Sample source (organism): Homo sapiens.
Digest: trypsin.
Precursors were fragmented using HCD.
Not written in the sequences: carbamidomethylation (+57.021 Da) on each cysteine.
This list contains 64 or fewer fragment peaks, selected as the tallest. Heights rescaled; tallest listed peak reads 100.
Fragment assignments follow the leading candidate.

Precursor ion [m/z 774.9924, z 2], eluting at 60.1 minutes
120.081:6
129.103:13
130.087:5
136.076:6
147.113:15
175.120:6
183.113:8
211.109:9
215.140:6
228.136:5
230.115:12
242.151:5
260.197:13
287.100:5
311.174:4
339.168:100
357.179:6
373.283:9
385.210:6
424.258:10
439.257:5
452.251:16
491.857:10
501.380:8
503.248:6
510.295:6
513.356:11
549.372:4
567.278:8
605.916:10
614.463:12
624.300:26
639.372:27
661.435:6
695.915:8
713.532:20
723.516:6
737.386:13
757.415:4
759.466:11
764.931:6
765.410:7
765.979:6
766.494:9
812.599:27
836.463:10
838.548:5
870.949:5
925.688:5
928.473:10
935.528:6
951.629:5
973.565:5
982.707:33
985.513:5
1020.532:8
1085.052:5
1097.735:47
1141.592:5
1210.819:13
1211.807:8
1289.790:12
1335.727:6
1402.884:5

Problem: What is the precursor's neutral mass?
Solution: In daltons, 1547.970, from (m/z − 1.00728) × 2.

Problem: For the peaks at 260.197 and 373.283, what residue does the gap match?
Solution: The spacing of 113.086 matches leucine or isoleucine (L/I), whose residue mass is 113.084.

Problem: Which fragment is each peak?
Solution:
129.10 → y1-H2O+
130.09 → y1-NH3+
147.11 → y1+
183.11 → a2+
211.11 → b2+
228.14 → int VQ
242.15 → int QI
260.20 → y2+
311.17 → a3+
339.17 → b3+
357.18 → int QID
373.28 → y3+
385.21 → int DGLV
424.26 → a4+
452.25 → b4+
491.86 → y9++
501.38 → y4+
549.37 → y10++
567.28 → b5+
605.92 → y11++
614.46 → y5+
624.30 → b6+
661.44 → y12-NH3++
713.53 → y6+
737.39 → b7+
812.60 → y7+
836.46 → b8+
925.69 → y8+
935.53 → b9+
982.71 → y9+
1097.74 → y10+
1210.82 → y11+
1289.79 → b12+
1402.88 → b13+

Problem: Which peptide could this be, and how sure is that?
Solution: (-17.03)-QVQIDGLVVLKIIK (prob. 99%)

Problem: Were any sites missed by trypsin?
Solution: 1 (after K11).

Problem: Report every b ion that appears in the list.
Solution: b2, b3, b4, b5, b6, b7, b8, b9, b12 and b13.

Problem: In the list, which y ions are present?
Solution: y1, y2, y3, y4, y5, y6, y7, y8, y9, y10 and y11.

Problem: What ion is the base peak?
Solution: That's b3+ at m/z 339.168, in other words the first 3 residues (QVQ), charge 1+.